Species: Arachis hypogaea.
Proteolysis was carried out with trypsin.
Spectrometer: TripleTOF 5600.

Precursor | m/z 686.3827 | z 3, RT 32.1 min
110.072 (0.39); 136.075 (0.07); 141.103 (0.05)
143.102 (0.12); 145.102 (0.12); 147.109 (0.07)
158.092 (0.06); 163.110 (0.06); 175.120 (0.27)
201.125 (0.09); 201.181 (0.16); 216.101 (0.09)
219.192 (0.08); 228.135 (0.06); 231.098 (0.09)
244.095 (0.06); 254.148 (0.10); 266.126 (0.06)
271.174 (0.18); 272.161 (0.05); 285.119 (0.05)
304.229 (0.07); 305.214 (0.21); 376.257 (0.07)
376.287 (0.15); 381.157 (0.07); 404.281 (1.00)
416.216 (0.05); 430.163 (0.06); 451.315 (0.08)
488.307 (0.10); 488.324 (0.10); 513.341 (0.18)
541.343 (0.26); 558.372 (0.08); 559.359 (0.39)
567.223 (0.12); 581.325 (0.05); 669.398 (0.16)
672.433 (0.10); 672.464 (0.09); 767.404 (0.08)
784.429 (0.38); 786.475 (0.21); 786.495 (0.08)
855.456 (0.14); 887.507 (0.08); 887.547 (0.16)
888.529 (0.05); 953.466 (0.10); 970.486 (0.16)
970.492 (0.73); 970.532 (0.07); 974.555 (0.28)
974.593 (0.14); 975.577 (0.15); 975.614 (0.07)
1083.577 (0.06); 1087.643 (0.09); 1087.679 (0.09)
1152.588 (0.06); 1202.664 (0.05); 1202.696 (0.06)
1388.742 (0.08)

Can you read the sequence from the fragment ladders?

With m/z 686.3827 and charge 3+, the precursor has a neutral mass of 2056.126 Da.

From the C-terminus, the y series, with water plus one proton (19.018) as its origin:
y1 175.120: +156.102 = R
y 488.324: +313.204 = a gap, not read here
y 559.359: +71.035 = A
y 672.433: +113.074 = L/I
y 786.475: +114.042 = N
y 974.555: +188.080 = tentatively G + M, or S + T, order unknown
y 1087.643: +113.088 = L/I
y 1202.664: +115.021 = D
y 1388.742: +186.078 = tentatively W, or A + D, or E + G, order unknown
The whole peptide (MH+) lies 668.39 above the last y ion, matching a gap, not read here

b ladder as read from the N-terminus, with a proton (1.007) as the base:
b1 404.281: +403.274 = V with the terminal +304.21
b2 541.343: +137.062 = H
b3 669.398: +128.055 = Q
b4 784.429: +115.031 = D
b5 855.456: +71.027 = A
b6 970.492: +115.036 = D
b7 1083.577: +113.085 = L/I

Sequence with mass gaps: (itraq8)-VHQDADL{188.080}NLA{313.204}R. Any L could be I.

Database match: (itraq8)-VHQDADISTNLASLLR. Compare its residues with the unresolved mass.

Gap 188.080 -> ST (188.080)
Gap 313.204 -> SLL (313.200)
Calculated mass 2056.122 Da; observed 2056.126 Da.

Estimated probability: 0.99
Peak labels: y1 = 175.120; y4 = 488.324; y5 = 559.359; y6 = 672.433; y7 = 786.475; y8 = 887.547; y9 = 974.555; y10 = 1087.643; y11 = 1202.664; y13 = 1388.742; b1 = 404.281; b2 = 541.343; b2 2+ = 271.174; b3 = 669.398; b4 = 784.429; b5 = 855.456; b6 = 970.492; b7 = 1083.577; y1-NH3 = 158.092; b4-NH3 = 767.404; b6-NH3 = 953.466; b8-H2O = 1152.588; a1 = 376.287; a2 = 513.341; internal IS = 201.125; internal NL = 228.135; internal QD = 244.095; internal HQ = 266.126; internal LAS = 272.161; internal ISTN = 416.216; imm(H) = 110.072; intact tag = 305.214